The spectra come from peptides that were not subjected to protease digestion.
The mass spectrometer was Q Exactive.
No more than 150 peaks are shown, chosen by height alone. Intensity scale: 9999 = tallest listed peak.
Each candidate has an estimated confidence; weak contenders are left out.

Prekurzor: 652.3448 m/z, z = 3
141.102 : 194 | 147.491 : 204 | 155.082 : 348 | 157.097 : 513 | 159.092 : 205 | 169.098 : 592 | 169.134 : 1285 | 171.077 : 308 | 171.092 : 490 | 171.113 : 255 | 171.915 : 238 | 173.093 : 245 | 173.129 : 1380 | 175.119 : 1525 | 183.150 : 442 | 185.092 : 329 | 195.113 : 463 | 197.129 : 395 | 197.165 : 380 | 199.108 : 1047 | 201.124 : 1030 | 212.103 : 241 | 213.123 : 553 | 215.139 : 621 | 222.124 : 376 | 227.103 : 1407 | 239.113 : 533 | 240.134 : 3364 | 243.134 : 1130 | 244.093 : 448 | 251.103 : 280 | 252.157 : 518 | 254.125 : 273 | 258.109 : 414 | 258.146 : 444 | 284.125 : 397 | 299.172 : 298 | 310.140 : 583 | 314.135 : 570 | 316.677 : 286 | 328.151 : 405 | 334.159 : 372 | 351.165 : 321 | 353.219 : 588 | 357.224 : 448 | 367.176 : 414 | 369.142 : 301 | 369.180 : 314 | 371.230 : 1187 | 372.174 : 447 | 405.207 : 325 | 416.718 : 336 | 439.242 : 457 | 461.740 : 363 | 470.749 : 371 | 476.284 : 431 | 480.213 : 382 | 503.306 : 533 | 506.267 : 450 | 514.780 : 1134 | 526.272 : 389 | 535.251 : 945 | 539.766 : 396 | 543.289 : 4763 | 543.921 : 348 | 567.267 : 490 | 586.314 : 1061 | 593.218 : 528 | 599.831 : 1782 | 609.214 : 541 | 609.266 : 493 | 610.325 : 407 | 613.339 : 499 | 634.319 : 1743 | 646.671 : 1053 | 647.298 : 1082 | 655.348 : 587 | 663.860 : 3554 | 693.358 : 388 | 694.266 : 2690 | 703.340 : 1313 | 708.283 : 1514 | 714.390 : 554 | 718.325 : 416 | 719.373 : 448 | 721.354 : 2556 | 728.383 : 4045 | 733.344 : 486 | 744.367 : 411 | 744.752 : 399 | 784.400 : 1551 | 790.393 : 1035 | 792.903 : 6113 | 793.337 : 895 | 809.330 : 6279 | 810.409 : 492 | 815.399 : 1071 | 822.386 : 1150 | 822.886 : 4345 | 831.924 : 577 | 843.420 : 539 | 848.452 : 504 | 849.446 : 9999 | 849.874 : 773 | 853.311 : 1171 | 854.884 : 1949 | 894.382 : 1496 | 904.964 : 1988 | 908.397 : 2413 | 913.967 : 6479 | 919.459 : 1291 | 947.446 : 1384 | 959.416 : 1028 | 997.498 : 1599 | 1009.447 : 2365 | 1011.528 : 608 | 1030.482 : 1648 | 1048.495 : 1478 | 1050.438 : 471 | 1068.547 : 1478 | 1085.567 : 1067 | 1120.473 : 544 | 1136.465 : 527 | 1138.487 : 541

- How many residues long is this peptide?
  17 residues long.

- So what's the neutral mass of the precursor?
  The value is 1954.013 Da, the product of (m/z − 1.00728) and 3.

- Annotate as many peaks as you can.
  155.08 = int. GP | 169.13 = int. PV-28 | 171.11 = int. LG | 175.12 = y1 | 197.13 = int. PV | 215.14 = int. EL-28 | 240.13 = b2-18 | 243.13 = int. EL | 252.16 = y4^2 | 258.11 = int. EQ | 258.15 = b2 | 299.17 = int. QLG | 316.68 = y5^2 | 353.22 = b3-18 | 371.23 = b3 | 372.17 = int. ELE | 416.72 = y7^2 | 503.31 = y4 | 506.27 = y9-17^2 | 514.78 = y9^2 | 543.29 = y10^2 | 599.83 = y11^2 | 646.67 = prec-17^3 | 655.35 = y12-17^2 | 663.86 = y12^2 | 719.37 = y13-18^2 | 728.38 = y13^2 | 744.37 = y6-17 | 792.90 = y14^2 | 815.40 = y7-17 | 849.45 = y15^2 | 904.96 = y16-18^2 | 913.97 = y16^2 | 1011.53 = y9-17 | 1068.55 = y10-17 | 1085.57 = y10

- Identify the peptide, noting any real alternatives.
  KELEEQLGPVAEETRAR
Reliability: high

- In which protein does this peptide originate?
  Apolipoprotein E (Apoe, P08226, Mus musculus), residues 86 to 102.

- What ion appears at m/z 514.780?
  Ion y9^2 is the peak at m/z 514.780: the last 9 residues (PVAEETRAR), charge 2+.

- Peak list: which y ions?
  y1, y4, y5, y7, y9, y10, y11, y12, y13, y14, y15 and y16.

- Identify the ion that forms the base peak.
  mz=849.446; ion=y15^2; description=the last 15 residues (LEEQLGPVAEETRAR), charge 2+